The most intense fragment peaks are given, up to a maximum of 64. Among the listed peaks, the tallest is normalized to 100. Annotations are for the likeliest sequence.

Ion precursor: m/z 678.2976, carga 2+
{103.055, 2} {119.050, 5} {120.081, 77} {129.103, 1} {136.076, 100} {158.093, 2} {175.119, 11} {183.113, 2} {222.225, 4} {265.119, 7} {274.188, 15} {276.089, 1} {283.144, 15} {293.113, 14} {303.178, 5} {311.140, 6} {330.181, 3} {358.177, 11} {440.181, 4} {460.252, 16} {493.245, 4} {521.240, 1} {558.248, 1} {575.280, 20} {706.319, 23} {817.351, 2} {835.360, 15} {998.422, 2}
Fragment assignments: 175.119 (y1), 274.188 (y2), 460.252 (y4), 817.351 (y7), 158.093 (y1-NH3), 358.177 (b3-H2O), 521.240 (b4-H2O), 265.119 (int YE-CO), 283.144 (int FY-CO), 293.113 (int YE), 311.140 (int FY), 440.181 (int FYE), 120.081 (imm F), 136.076 (imm Y)
Peptide call: EVFYEMN[Ammonia-loss]GEVR, 35%

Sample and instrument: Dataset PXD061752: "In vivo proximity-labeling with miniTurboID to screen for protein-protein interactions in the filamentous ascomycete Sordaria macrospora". Organism(s): Sordaria macrospora. Conditions of this sample: material: mycelium, biotin affinity-enriched proteins; medium: Biomalt maize medium. Peptides were produced with trypsin as the protease. Data acquired on Q Exactive HF. The peak lists were processed by MaxQuant, which moves fragments of known charge to their 1+ m/z.